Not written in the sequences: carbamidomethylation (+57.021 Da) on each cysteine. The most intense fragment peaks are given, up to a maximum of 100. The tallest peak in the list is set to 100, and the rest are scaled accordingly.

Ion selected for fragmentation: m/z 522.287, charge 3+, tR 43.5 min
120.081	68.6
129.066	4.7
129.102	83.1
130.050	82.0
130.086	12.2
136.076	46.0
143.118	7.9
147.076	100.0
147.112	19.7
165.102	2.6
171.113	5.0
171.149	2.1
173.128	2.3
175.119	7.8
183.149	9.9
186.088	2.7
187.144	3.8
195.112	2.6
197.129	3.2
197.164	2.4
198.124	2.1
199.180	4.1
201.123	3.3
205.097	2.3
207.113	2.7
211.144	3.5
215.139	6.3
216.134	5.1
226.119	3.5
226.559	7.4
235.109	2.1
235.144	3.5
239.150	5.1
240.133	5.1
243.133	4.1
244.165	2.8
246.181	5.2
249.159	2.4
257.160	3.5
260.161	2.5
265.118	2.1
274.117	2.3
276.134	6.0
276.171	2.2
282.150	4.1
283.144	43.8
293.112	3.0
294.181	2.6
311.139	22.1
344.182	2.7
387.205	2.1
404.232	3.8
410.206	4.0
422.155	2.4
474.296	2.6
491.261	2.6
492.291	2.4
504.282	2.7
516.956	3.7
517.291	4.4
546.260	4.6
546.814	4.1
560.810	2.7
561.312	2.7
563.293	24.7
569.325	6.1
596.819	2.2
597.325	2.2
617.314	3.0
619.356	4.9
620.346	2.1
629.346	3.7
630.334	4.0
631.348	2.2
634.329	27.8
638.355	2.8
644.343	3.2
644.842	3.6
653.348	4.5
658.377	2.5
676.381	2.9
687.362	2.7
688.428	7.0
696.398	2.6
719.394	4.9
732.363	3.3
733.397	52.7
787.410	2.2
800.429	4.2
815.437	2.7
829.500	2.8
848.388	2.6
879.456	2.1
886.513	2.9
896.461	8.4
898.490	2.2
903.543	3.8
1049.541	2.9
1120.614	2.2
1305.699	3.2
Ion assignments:
- y1, 147.076
- y2, 260.161
- b2, 257.160
- b3, 404.232
- b4, 491.261
- b5, 619.356
- b7, 829.500
- b8, 886.513
- b10, 1120.614
- b10²⁺, 560.810
- b12, 1305.699
- b12²⁺, 653.348
- y1-H2O, 129.066
- y1-NH3, 130.050
- y2-NH3, 243.133
- b2-H2O, 239.150
- b2-NH3, 240.133
- b2-H2O²⁺, 120.081
- b3-NH3, 387.205
- b12-H2O²⁺, 644.343
- b12-NH3²⁺, 644.842
- b10²⁺ isotope, 561.312
Match: KQFSKPIGSFQGIQ [0.99]
Intensity explained: 35% | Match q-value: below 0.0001 | Measured neutral mass: 1563.839 Da | Residues whose order the peaks leave open: K1-Q2, P6-I7, S9-F10, Q11-G12

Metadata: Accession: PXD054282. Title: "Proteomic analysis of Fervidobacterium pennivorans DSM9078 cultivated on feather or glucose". Sample from Fervidobacterium pennivorans DSM 9078. Conditions of this sample: strain: DSM 9078; genome: CP003260. Digestion protease: trypsin. The mass spectrometer used for acquisition was Orbitrap Exploris 480.